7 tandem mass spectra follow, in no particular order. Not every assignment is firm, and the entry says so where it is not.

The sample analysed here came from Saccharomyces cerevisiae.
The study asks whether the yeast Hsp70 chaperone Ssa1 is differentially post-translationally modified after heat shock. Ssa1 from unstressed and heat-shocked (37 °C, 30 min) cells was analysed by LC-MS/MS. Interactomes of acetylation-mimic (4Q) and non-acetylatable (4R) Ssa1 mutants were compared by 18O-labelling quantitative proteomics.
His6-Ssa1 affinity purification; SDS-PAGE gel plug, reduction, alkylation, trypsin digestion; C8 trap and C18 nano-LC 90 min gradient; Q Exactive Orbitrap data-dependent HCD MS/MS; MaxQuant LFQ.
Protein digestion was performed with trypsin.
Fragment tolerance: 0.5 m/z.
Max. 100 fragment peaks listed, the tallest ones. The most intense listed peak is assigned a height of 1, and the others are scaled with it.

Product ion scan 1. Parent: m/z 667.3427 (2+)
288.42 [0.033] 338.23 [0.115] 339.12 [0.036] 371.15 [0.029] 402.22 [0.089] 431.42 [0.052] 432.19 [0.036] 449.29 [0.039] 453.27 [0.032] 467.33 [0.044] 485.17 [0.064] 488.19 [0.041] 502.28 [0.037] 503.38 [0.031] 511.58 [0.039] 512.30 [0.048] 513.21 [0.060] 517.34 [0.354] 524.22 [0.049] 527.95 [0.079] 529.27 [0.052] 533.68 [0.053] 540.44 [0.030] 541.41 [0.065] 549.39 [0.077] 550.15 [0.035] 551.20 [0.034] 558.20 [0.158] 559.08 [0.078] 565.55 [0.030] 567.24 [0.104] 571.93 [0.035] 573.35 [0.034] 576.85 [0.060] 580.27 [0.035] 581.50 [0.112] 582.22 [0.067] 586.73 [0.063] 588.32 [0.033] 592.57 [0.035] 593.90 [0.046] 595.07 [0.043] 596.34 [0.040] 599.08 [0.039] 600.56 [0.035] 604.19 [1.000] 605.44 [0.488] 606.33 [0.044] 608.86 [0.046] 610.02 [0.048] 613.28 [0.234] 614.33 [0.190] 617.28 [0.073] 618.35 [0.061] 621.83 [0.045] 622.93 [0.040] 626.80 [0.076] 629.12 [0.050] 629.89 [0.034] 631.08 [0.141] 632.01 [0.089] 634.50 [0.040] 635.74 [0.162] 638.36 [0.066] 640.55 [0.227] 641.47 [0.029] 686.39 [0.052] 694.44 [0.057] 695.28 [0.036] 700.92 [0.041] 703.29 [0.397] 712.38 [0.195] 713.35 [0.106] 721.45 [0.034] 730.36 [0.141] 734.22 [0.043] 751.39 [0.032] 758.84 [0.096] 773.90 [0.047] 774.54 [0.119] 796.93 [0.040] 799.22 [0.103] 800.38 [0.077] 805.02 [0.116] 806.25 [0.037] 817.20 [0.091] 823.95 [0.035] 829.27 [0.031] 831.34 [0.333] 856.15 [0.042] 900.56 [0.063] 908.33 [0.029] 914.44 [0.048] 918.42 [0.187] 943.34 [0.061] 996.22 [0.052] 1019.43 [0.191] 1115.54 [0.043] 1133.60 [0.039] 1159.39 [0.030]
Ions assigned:
m/z 402.22: y3
m/z 517.34: y4
m/z 604.19: y5
m/z 703.29: y6
m/z 774.54: y7
m/z 831.34: y8
m/z 918.42: y9
m/z 1019.43: y10
m/z 1133.60: y11
m/z 567.24: y11(2+)
m/z 631.08: b7
m/z 730.36: b8
m/z 817.20: b9
m/z 1159.39: b12
m/z 1115.54: y11-H2O
m/z 558.20: y11-H2O(2+)
m/z 485.17: b5-H2O
m/z 613.28: b7-H2O
m/z 712.38: b8-H2O
m/z 799.22: b9-H2O
m/z 914.44: b10-H2O
Best match: SINTSGAVSN(deam)NIR (confidence 95%)
Formula: C53H92N18O22 | Backbone bonds with an ion: 10 of 12 | From protein: SED5-binding protein 3 (SFB3, P38810) | Residues whose order the peaks leave open: S1-I2, N11-I12

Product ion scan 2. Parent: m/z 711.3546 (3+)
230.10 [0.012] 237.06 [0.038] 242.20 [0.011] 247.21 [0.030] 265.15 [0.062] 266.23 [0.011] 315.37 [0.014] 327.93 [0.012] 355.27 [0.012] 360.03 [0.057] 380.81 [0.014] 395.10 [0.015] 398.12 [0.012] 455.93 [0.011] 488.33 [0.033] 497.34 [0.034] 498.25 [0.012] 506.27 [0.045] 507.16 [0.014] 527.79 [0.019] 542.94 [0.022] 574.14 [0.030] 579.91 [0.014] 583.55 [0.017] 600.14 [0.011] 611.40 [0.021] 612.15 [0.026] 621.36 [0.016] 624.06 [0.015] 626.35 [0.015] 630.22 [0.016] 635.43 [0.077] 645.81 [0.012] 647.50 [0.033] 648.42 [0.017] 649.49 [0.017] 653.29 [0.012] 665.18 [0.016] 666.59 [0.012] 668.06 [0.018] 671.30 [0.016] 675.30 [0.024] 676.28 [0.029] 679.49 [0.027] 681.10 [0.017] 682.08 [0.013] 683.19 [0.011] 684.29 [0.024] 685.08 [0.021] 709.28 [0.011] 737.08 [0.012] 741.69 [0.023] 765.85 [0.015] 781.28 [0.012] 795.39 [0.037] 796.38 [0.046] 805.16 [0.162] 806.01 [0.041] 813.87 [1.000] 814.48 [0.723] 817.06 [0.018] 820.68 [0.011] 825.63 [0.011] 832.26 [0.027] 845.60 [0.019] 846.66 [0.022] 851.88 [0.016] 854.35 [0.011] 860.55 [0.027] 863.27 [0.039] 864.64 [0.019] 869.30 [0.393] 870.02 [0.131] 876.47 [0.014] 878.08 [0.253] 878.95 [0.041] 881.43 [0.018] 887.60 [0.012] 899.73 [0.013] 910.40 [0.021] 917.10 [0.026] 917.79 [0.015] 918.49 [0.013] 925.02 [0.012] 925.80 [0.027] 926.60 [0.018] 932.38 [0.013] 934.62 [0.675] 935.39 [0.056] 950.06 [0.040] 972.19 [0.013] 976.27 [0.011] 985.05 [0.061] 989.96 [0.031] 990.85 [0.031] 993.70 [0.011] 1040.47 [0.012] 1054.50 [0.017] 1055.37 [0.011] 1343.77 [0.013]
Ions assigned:
m/z 497.34: y4
m/z 796.38: y7
m/z 910.40: y8
m/z 635.43: y12(2+)
m/z 813.87: y15(2+)
m/z 878.08: y16(2+)
m/z 934.62: y17(2+)
m/z 265.15: b2
m/z 506.27: b4
m/z 805.16: y15-H2O(2+)
m/z 488.33: b4-H2O
m/z 237.06: a2
m/z 498.25: y4 13C
m/z 507.16: b4 13C
Best match: YTIQPLFSQGSNSPN(deam)NVHK (confidence 45%); alternatively YTIQPLFSQGSNSPNN(deam)VHK (confidence 40%); alternatively YTIQPLFSQGSN(deam)SPNNVHK (confidence 15%)
From protein: Ribosome biogenesis protein TSR1 (TSR1, Q07381)

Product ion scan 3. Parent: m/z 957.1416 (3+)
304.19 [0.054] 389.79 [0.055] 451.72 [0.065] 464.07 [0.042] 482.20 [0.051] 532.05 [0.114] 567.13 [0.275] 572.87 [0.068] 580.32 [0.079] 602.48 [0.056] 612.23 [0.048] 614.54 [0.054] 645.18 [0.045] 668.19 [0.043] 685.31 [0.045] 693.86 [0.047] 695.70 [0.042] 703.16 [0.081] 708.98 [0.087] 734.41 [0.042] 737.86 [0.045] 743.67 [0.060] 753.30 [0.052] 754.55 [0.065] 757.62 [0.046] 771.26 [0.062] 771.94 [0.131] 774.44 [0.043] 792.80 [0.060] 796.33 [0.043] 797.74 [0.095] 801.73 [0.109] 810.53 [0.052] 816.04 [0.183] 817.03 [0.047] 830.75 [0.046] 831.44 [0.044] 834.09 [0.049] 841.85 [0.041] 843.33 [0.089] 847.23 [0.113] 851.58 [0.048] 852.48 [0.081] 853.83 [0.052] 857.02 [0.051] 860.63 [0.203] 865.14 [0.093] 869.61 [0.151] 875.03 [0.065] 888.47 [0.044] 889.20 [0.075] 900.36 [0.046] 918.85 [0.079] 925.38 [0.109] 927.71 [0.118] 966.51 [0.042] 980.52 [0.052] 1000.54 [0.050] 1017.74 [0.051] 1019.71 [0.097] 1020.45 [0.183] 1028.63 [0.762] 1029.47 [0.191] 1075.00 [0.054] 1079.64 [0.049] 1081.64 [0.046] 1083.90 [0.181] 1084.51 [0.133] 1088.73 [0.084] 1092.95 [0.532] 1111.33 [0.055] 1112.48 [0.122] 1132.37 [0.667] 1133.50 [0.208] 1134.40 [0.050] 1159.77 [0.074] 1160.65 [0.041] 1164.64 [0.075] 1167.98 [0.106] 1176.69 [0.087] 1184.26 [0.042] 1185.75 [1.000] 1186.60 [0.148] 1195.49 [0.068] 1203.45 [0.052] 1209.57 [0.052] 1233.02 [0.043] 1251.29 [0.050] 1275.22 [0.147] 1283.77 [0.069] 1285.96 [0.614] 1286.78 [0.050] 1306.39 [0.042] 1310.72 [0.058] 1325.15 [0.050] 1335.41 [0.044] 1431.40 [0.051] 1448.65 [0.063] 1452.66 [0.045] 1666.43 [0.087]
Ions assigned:
m/z 304.19: y2
m/z 532.05: y4
m/z 774.44: y6
m/z 831.44: y7
m/z 888.47: y8
m/z 1132.37: y10
m/z 567.13: y10(2+)
m/z 1448.65: y14
m/z 1028.63: y20(2+)
m/z 1092.95: y21(2+)
m/z 1185.75: y22(2+)
m/z 1285.96: y24(2+)
m/z 1335.41: y25(2+)
m/z 834.09: b16(2+)
m/z 869.61: b17(2+)
m/z 1283.77: b25(2+)
m/z 865.14: y17-H2O(2+)
m/z 1176.69: y22-H2O(2+)
m/z 860.63: b17-H2O(2+)
m/z 1019.71: y20-H2O(2+) or b20(2+)
m/z 1133.50: y10 13C
Best match: VTVSLWQGETQVASGTAPFGGEIIDER, carrying a sodium ion in place of a proton (+21.982 Da) at an undetermined site (confidence 90%)
From protein: Beta-galactosidase (lacZ, P00722)

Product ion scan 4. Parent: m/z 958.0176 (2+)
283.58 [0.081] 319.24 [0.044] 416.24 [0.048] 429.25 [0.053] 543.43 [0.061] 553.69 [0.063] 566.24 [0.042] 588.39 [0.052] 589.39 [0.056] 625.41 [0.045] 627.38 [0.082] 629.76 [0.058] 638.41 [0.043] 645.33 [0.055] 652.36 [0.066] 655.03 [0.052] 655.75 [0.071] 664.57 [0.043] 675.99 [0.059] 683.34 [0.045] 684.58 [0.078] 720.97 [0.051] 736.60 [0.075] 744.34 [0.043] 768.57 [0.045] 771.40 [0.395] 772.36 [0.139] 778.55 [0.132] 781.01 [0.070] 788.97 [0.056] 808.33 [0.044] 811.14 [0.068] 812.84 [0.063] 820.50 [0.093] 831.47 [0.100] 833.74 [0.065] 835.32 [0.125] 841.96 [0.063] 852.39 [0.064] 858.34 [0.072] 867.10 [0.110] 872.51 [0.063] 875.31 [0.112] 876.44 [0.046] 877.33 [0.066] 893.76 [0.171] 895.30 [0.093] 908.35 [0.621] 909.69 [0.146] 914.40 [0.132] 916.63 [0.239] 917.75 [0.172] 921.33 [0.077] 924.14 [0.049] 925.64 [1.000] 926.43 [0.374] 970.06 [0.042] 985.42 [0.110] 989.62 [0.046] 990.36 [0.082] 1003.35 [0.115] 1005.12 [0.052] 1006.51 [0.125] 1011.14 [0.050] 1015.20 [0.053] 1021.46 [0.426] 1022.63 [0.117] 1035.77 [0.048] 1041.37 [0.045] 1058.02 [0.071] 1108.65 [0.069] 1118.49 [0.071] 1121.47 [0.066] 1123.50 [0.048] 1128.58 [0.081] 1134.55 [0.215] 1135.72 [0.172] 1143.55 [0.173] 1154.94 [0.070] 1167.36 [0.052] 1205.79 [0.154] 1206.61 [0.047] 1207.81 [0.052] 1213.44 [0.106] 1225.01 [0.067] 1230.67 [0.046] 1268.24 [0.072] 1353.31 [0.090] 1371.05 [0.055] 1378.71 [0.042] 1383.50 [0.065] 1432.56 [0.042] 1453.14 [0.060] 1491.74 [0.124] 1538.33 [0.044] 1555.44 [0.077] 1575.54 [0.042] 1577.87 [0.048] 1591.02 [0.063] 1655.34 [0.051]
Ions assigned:
m/z 684.58: y6
m/z 771.40: y7
m/z 908.35: y8
m/z 1021.46: y9
m/z 1134.55: y10
m/z 1205.79: y11
m/z 1006.51: b9
m/z 1143.55: b10
m/z 1230.67: b11
m/z 778.55: b14(2+)
m/z 1577.87: y14-NH3
m/z 1213.44: b11-NH3
m/z 772.36: y7 13C
m/z 1022.63: y9 13C
m/z 1135.72: y10 13C
m/z 1206.61: y11 13C
Best match: M(ox)TAQNFAIIHSPIDVLK at M+1 (confidence 99%)
Formula: C86H140N22O25S | Backbone bonds with an ion: 7 of 16 | From protein: Putative Xaa-Pro aminopeptidase FRA1 (FRA1, Q07825) | Residues whose order the peaks leave open: M1-F6, P12-D14, V15-K17

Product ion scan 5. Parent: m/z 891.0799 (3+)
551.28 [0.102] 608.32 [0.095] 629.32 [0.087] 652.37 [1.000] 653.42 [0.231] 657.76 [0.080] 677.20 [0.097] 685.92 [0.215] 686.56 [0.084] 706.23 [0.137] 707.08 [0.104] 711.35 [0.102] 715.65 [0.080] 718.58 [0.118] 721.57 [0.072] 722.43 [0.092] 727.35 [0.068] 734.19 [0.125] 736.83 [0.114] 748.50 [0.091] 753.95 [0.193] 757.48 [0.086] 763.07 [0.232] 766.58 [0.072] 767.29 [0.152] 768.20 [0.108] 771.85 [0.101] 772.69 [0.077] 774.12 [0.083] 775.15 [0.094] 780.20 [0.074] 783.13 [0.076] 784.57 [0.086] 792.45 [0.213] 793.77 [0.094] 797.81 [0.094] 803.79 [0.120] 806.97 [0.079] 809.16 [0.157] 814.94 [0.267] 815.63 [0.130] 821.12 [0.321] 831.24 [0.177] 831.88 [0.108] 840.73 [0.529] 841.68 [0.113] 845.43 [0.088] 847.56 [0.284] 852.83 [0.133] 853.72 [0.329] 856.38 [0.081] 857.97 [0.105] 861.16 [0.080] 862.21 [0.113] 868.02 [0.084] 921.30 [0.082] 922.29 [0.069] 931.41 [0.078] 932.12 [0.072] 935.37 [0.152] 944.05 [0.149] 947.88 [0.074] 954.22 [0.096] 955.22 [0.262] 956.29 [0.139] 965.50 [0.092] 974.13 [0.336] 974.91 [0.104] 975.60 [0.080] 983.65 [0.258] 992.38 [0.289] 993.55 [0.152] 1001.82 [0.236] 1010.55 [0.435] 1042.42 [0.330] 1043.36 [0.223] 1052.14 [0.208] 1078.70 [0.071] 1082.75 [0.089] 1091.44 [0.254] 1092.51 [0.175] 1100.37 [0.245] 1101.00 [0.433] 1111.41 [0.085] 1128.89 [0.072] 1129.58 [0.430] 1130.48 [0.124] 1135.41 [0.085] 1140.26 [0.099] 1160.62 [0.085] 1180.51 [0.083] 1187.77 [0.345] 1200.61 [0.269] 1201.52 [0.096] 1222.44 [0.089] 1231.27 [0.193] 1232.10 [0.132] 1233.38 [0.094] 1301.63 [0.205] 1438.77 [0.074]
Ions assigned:
m/z 551.28: y5
m/z 652.37: y6
m/z 767.29: y7
m/z 1042.42: y10
m/z 1129.58: y11
m/z 1200.61: y12
m/z 1301.63: y13
m/z 1438.77: y14
m/z 748.50: y15(2+)
m/z 840.73: y17(2+)
m/z 983.65: y20(2+)
m/z 1187.77: y24(2+)
m/z 1231.27: y25(2+)
m/z 821.12: y25(3+)
m/z 853.72: y26(3+)
m/z 706.23: b7
m/z 921.30: b9
m/z 992.38: b10
m/z 685.92: b14(2+)
m/z 771.85: b16(2+)
m/z 815.63: b17(2+)
m/z 1010.55: b21(2+)
m/z 727.35: b15-H2O(2+)
m/z 1052.14: y21(2+) or b22-H2O(2+)
m/z 653.42: y6 13C
m/z 993.55: b10 13C
m/z 1043.36: y10 13C
m/z 1130.48: y11 13C
m/z 1201.52: y12 13C
Best match: LPSSSPHSQAPSGHTASSSTN(deam)TSSTTR (confidence 98%)
Formula: C106H171N35O46 | Backbone bonds with an ion: 15 of 26 | From protein: E3 ubiquitin-protein ligase RSP5 (RSP5, P39940) | Residues whose order the peaks leave open: S4-H7, S8-Q9, P11-S12, S18-T20, S23-R27

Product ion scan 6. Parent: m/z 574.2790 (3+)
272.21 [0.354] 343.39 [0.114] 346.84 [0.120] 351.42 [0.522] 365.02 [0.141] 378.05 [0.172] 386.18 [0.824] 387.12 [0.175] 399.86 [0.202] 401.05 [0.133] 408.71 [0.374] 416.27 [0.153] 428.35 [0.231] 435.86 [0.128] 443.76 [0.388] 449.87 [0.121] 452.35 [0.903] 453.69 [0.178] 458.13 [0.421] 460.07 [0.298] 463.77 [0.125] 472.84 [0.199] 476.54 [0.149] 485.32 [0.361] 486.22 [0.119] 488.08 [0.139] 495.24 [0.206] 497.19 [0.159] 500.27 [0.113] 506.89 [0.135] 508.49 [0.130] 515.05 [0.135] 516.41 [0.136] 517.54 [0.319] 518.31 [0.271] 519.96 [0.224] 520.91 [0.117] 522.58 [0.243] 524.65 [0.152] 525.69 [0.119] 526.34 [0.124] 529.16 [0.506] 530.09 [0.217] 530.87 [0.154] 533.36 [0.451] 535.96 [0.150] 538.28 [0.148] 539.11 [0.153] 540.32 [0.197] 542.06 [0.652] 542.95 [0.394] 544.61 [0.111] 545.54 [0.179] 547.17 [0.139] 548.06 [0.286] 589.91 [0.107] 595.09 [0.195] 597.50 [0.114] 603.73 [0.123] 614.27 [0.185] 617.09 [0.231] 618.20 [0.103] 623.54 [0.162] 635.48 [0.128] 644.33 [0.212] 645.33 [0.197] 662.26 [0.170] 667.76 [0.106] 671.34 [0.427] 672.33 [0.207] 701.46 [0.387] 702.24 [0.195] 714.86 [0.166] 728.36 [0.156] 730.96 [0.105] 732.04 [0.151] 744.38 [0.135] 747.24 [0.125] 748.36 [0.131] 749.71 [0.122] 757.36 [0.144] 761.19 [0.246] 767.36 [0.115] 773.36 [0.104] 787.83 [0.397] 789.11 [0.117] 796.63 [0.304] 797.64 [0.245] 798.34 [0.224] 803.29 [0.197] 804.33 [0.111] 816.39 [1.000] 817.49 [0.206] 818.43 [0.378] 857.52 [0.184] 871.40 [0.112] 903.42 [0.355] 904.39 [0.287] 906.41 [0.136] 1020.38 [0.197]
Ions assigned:
m/z 458.13: y4
m/z 644.33: y6
m/z 701.46: y7
m/z 816.39: y8
m/z 408.71: y8(2+)
m/z 903.42: y9
m/z 452.35: y9(2+)
m/z 796.63: y16(2+)
m/z 614.27: b6
m/z 671.34: b7
m/z 818.43: b8
m/z 787.83: b16(2+)
m/z 540.32: y5-NH3
m/z 672.33: b7 13C
m/z 817.49: y8 13C
Best match: KNNASVGFSN(deam)GSVSSHK (confidence 98%)
Formula: C71H113N23O27 | Backbone bonds with an ion: 9 of 16 | From protein: Serine/threonine-protein kinase PTK2/STK2 (PTK2, P47116) | Residues whose order the peaks leave open: N2-V6, S12-V13, S14-H16

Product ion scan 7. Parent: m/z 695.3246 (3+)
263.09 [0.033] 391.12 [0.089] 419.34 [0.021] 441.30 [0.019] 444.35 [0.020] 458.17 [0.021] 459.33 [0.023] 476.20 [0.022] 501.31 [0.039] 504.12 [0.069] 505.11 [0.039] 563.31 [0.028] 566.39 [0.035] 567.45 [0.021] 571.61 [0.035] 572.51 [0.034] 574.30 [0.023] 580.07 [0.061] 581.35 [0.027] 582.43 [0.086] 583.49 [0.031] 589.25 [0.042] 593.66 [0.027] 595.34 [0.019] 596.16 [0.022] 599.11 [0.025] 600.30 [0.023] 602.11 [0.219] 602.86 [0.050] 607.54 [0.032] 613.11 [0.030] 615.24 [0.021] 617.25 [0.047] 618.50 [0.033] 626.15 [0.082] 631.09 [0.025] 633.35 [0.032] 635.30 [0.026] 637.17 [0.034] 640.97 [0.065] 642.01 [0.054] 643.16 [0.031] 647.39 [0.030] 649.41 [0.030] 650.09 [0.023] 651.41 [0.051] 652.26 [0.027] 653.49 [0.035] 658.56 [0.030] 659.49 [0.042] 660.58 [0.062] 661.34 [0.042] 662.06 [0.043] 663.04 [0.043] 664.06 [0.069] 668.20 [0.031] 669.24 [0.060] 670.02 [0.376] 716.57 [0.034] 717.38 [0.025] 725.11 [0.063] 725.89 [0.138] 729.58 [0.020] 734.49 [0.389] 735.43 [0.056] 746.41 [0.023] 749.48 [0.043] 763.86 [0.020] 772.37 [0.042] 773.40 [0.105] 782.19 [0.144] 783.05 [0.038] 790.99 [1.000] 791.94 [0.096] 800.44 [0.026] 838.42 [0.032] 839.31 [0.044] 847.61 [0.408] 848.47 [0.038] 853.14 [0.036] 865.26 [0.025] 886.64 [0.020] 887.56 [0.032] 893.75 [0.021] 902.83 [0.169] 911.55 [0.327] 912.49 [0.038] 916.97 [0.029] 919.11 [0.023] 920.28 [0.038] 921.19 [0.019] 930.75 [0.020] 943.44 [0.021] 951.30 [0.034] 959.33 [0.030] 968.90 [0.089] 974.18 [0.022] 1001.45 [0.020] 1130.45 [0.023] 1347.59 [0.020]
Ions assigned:
m/z 773.40: y7
m/z 1001.45: y9
m/z 582.43: y10(2+)
m/z 626.15: y11(2+)
m/z 670.02: y12(2+)
m/z 734.49: y13(2+)
m/z 790.99: y14(2+)
m/z 847.61: y15(2+)
m/z 911.55: y16(2+)
m/z 968.90: y17(2+)
m/z 263.09: b2
m/z 391.12: b3
m/z 504.12: b4
m/z 746.41: b6
m/z 920.28: b8
m/z 602.11: y16-H2O(3+)
m/z 782.19: y14-H2O(2+) or y14-NH3(2+)
m/z 902.83: y16-H2O(2+) or y16-NH3(2+)
m/z 921.19: b8 13C
Best match: FDQILESSYNNSN(deam)HTVSK (confidence 50%); alternatively FDQILESSYNN(deam)SNHTVSK (confidence 35%); alternatively FDQILESSYN(deam)NSNHTVSK (confidence 5%)
From protein: ARS-binding factor 1 (ABF1, P14164)